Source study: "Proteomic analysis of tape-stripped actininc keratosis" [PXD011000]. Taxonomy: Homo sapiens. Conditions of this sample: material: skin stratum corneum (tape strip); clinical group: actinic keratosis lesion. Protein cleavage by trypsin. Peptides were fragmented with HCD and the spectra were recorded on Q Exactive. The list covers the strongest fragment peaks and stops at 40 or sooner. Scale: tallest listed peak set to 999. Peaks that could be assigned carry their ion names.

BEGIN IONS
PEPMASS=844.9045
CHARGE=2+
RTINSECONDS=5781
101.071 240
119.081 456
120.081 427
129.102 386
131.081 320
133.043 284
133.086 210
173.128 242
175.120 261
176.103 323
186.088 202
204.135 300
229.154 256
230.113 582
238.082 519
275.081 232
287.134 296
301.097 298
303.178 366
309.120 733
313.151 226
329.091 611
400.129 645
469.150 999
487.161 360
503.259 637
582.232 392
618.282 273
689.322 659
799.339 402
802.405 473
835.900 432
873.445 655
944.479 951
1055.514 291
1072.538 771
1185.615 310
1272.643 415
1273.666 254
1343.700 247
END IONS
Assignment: unidentified
Measured neutral mass: 1687.794 Da